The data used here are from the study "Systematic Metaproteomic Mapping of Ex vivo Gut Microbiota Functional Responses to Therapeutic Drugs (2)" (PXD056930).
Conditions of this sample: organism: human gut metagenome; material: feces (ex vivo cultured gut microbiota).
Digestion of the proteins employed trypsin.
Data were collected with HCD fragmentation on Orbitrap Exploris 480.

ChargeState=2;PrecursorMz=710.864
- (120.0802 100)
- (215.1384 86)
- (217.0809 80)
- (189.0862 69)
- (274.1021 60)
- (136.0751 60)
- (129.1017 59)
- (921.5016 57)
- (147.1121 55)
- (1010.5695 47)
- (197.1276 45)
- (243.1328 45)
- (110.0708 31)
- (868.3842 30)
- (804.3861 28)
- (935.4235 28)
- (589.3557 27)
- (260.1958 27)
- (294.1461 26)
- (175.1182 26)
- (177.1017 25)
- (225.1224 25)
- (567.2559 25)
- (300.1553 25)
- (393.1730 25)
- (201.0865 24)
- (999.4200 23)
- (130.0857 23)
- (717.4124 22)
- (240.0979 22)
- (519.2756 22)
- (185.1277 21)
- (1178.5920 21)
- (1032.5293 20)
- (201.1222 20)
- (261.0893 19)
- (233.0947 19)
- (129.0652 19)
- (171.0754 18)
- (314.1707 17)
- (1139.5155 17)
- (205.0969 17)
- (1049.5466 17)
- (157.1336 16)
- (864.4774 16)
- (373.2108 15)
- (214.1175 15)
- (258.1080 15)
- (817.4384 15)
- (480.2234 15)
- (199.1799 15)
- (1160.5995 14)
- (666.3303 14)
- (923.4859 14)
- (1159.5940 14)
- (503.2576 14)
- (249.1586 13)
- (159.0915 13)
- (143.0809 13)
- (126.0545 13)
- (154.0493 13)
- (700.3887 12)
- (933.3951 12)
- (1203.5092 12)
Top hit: ELEQGFQSLELK - very likely
Chemical formula: C63H101N15O22; Monoisotopic mass: 1419.7246 Da; Backbone bonds with an ion: 8 of 11
Assigned peaks:
mz,ion
120.08,imm. F
215.14,a2+
129.10,y1-H2O+
921.50,y8+
147.11,y1+
243.13,b2+
589.36,y5+
260.20,y2+
225.12,b2-H2O+
130.09,y1-NH3+
717.41,y6+
1178.59,y10+
1032.53,y9-NH3+
1049.55,y9+
864.48,y7+
1160.60,y10-H2O+
700.39,y6-NH3+
Probably mixed in: SEGFMSDVSWM[+15.9949]K, 2+, precursor 710.30. Ions: b2+ 217.08, b3+ 274.10, y2+ 294.15, y3+ 480.22, y4+ 567.26, y7+ 868.38, y8+ 999.42, y10+ 1203.51